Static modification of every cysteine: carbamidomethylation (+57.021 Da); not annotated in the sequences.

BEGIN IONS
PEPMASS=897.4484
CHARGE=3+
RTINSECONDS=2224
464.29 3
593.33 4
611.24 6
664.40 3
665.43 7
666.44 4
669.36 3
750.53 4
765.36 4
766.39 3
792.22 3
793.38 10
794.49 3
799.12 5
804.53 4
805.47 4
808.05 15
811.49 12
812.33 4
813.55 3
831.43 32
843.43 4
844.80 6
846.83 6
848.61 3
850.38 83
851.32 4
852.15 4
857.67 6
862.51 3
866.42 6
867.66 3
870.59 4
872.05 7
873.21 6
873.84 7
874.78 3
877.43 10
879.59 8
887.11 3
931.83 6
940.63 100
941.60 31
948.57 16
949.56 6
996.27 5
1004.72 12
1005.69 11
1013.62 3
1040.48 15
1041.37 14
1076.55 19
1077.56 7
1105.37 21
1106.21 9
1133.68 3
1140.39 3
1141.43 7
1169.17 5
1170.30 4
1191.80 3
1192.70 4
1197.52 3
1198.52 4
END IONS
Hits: {"AAGPGGAEAEPPRPQLN(deam)GAPGEPAPAGPR": "fairly high, 95%"}
Mods: deamidation on N17
Mass error: +0.9 ppm
Matched intensity: 63%
Bond coverage: 10 of 28
Order not shown by the fragments: P4-G5, G6-A7, A9-E10, P11-L16, G18-A19, P20-E22, P23-R29
Peak labels: b7-H2O at 464.29 | b8-H2O at 593.33 | b8 at 611.24 | y7 at 665.43 | b16^2 at 750.53 | b10-H2O at 793.38 | b17^2 at 808.05 | b10 at 811.49 | b10 isotope at 812.33 | y26^3 at 831.43 | y27^3 at 850.38 | b19^2 at 872.05 | y19^2 at 940.63 | y10 at 948.57 | y10 isotope at 949.56 | b22-H2O^2 at 1004.72 | b22^2 at 1013.62 | y21^2 at 1040.48 | y12 at 1076.55 | y12 isotope at 1077.56 | y22^2 at 1105.37 | y24^2 at 1169.17

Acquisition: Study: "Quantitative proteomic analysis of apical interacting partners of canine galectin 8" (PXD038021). The sample analysed here came from Canis lupus familiaris. Experimental condition: treatment: GST-galectin 8 pull-down; extract: apical biotinylation and two-step affinity purification. Protease: trypsin. The measurements used LTQ Orbitrap Elite as the mass spectrometer and CID for fragmentation. Fragments were measured at unit resolution, so match them within 0.5 m/z.